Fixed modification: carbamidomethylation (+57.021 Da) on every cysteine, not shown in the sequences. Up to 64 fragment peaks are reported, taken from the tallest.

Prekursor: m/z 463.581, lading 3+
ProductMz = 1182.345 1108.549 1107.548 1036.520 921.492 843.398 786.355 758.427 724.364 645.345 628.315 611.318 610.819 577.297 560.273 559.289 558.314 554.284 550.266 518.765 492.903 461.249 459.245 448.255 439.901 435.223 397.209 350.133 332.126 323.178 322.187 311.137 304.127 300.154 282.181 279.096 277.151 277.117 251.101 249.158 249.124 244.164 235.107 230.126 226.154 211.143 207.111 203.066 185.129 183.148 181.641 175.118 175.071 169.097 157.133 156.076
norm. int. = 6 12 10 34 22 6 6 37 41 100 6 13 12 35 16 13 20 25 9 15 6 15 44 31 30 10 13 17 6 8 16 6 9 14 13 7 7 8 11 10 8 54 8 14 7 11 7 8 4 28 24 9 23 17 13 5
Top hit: APLADYLSVHFR
Posterior probability: 99%
Other possibilities: -
Mods: none | Elemental formula: C65H97N17O17 | Monoisotopic mass: 1387.7248 Da | Backbone bonds with an ion: 11 of 11 | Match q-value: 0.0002 | Neutral mass: 1387.721 Da | Termini: one end was not made by the enzyme | Order not fixed by the main ion series: none
Ion assignments:
mz,ion
157.13,int(LA-CO)
169.10,b2+
175.12,y1+
183.15,int(PL-CO)
185.13,int(LA)
211.14,int(PL)
230.13,y3++
251.10,int(DY-CO)
279.10,int(DY)
282.18,b3+
300.15,int(LAD)
322.19,y2+
323.18,y5++
350.13,int(ADY)
397.21,int(PLAD)
439.90,y11+++
459.25,y3+
461.25,y7++
518.77,y8++
554.28,y9++
558.31,y4+
560.27,int(PLADY)
610.82,y10++
611.32,y10++ isotope
628.32,y5-NH3+
645.35,y5+
758.43,y6+
921.49,y7+
1036.52,y8+
1107.55,y9+
1108.55,y9+ isotope

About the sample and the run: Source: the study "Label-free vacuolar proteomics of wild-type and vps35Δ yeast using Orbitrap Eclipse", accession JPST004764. Derived from Saccharomyces cerevisiae. Conditions of this sample: strain: BY4741; material: isolated vacuoles; genotype: wild type; time: stationary phase. The protease here was trypsin. These are HCD spectra acquired on Orbitrap Eclipse.